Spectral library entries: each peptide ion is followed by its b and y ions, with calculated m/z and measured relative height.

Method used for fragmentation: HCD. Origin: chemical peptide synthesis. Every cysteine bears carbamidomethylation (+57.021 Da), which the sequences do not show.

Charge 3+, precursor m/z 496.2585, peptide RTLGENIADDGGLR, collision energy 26
picco 175.119: 20 y1+
picco 259.140: 20 y5++
picco 279.156: 30 b5++
picco 288.203: 10 y2+
picco 316.654: 30 y6++
picco 336.177: 70 b6++
picco 345.224: 30 y3+
picco 352.172: 20 y7++
picco 371.240: 60 b3+
picco 392.719: 100 b7++
picco 402.246: 150 y4+
picco 408.714: 20 y8++
picco 428.262: 30 b4+
picco 517.273: 350 y5+
picco 557.304: 160 b5+
picco 632.300: 739 y6+
picco 671.347: 999 b6+
picco 703.337: 549 y7+
picco 784.431: 230 b7+
picco 816.421: 20 y8+
picco 855.468: 30 b8+

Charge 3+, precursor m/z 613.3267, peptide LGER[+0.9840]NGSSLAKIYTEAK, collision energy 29
picco 147.113: 100 y1+
picco 171.113: 30 b2+
picco 218.150: 310 y2+
picco 300.155: 50 b3+
picco 362.697: 20 y6++
picco 426.745: 60 y7++
picco 448.240: 90 y4+
picco 457.241: 20 b4+
picco 462.263: 30 y8++
picco 562.322: 90 y10++
picco 605.838: 130 y11++
picco 611.304: 180 y5+
picco 634.348: 440 y12++
picco 691.370: 999 y13++
picco 724.388: 220 y6+
picco 846.434: 30 b16++
picco 852.483: 120 y7+
picco 923.520: 150 y8+
picco 1036.604: 50 y9+
picco 1123.636: 70 y10+
picco 1210.668: 30 y11+
picco 1267.689: 20 y12+

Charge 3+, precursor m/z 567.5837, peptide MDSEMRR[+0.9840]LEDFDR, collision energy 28
picco 175.119: 120 y1+
picco 247.075: 220 b2+
picco 334.107: 10 b3+
picco 397.688: 10 y6++
picco 437.214: 150 y3+
picco 454.192: 20 b7++
picco 552.241: 140 y4+
picco 554.281: 60 y8++
picco 619.801: 210 y9++
picco 681.284: 140 y5+
picco 684.322: 100 y10++
picco 727.838: 879 y11++
picco 785.352: 999 y12++
picco 794.368: 40 y6+
picco 907.376: 10 b7+
picco 951.453: 10 y7+

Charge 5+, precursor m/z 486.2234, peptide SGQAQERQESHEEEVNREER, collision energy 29
picco 145.061: 589 b2+
picco 175.119: 230 y1+
picco 273.119: 120 b3+
picco 304.162: 130 y2+
picco 401.712: 180 y6++
picco 442.873: 240 y10+++
picco 443.212: 190 b8++
picco 466.233: 180 y7++
picco 471.883: 589 y11+++
picco 472.215: 300 b5+
picco 530.755: 490 y8++
picco 595.276: 639 y9++
picco 609.617: 140 y14+++
picco 652.632: 320 y15+++
picco 663.805: 280 y10++
picco 695.318: 440 y16+++
picco 707.321: 160 y11++
picco 718.997: 999 y17+++

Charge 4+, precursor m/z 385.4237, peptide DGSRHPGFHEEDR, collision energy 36
picco 173.056: 40 b2+
picco 175.119: 809 y1+
picco 260.088: 10 b3+
picco 277.128: 70 b5++
picco 290.146: 589 y2+
picco 329.482: 140 y8+++
picco 343.149: 879 y5++
picco 354.165: 120 b7++
picco 416.189: 639 b4+
picco 416.683: 80 y6++
picco 417.183: 120 b11+++
picco 419.188: 539 y3+
picco 445.194: 240 y7++
picco 475.220: 20 y12+++
picco 493.720: 170 y8++
picco 496.228: 20 b9++
picco 548.231: 999 y4+
picco 553.248: 280 b5+
picco 685.290: 450 y5+
picco 707.322: 50 b7+
picco 832.358: 100 y6+
picco 854.390: 80 b8+
picco 889.380: 210 y7+
picco 986.433: 10 y8+

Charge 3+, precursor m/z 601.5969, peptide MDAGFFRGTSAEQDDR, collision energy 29
picco 175.119: 50 y1+
picco 247.075: 220 b2+
picco 290.146: 110 y2+
picco 318.112: 50 b3+
picco 405.173: 20 y3+
picco 533.231: 50 y4+
picco 567.760: 10 y10++
picco 641.295: 150 y11++
picco 662.274: 40 y5+
picco 714.829: 140 y12++
picco 733.311: 20 y6+
picco 743.339: 470 y13++
picco 778.858: 999 y14++
picco 820.343: 20 y7+
picco 836.372: 969 y15++
picco 978.412: 20 y9+